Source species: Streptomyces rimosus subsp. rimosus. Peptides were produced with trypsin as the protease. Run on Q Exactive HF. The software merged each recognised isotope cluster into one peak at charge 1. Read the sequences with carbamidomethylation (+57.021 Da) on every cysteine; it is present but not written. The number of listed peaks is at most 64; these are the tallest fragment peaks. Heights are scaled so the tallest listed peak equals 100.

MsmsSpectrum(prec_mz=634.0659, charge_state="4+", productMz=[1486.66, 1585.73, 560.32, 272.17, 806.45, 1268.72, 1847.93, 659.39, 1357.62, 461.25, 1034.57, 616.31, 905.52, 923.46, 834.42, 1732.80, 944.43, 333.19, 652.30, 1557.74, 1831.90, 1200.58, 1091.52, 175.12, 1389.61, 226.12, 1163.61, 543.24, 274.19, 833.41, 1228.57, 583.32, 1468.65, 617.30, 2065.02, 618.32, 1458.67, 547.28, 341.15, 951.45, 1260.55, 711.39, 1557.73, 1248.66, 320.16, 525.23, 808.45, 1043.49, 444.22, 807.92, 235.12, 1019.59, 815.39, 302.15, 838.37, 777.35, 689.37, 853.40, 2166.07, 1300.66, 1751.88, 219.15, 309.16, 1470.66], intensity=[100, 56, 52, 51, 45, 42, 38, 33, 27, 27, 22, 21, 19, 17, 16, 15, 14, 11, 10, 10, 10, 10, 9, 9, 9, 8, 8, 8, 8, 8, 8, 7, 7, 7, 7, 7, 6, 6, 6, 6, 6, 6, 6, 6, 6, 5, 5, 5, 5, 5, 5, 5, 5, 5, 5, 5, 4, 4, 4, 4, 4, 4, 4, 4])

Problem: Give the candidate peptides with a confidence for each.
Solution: AAPGATSEPHSLNHEEVFVVQTGR (prob. 0.99)

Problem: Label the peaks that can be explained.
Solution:
y1	175.12
APG internal	226.12
y3	333.19
y4-NH3	444.22
y4	461.25
PGATSE internal	543.24
y5	560.32
y23++++	616.31
b13++	617.30
y6	659.39
y7	806.45
y14++	807.92
y8	905.52
y9	1034.57
y10	1163.61
y11	1300.66
y15	1751.88
y16-NH3	1831.90
y18	2065.02
y19	2166.07